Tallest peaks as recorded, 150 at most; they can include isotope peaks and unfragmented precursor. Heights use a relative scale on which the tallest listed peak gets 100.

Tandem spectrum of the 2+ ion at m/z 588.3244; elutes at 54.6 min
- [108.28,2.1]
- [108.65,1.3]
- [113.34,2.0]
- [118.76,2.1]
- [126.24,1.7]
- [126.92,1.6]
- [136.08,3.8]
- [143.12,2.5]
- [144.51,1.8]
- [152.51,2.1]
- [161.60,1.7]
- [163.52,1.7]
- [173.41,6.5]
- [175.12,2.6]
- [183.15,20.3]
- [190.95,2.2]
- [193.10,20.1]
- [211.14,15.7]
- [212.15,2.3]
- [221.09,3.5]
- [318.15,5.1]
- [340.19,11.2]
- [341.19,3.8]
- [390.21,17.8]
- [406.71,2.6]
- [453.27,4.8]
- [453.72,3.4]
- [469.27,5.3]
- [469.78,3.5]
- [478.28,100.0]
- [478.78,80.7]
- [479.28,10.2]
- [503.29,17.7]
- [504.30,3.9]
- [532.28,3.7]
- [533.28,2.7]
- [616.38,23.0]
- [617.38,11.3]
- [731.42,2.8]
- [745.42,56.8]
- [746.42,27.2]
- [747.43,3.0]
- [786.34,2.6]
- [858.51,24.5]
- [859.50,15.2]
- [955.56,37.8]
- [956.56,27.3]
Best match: GYPLELLSQR
Posterior probability: 0.99
Lower-ranked matches: nothing close
Explained intensity: 92% | Source protein: Uncharacterized protein (FEAC_13880, A0A0D8FUV0) | Position in protein: 136-145 | Species: Ferrimicrobium acidiphilum
Marked peaks:
136.08  immonium Y
175.12  y1
183.15  internal PL-CO
193.10  a2
211.14  internal PL
212.15  internal PL M+1
221.09  b2
318.15  b3
340.19  internal PLE
341.19  internal PLE M+1
390.21  y3
453.27  internal PLEL
469.27  y8-H2O^2
469.78  y8-H2O^2 M+1
478.28  y8^2
478.78  y8^2 M+1
479.28  y8^2 M+2
503.29  y4
504.30  y4 M+1
616.38  y5
617.38  y5 M+1
745.42  y6
746.42  y6 M+1
858.51  y7
859.50  y7 M+1
955.56  y8
956.56  y8 M+1

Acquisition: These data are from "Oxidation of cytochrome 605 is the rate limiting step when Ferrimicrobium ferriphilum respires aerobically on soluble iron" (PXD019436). The sample material stems from Ferrimicrobium acidiphilum DSM 19497. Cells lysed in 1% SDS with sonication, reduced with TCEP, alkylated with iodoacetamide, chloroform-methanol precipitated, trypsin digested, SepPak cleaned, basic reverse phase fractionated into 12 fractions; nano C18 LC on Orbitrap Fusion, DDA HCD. The sample: strain: DSM 19497; material: cells. Peptides were produced with trypsin as the protease. Which instrument and fragmentation? Orbitrap Fusion and HCD.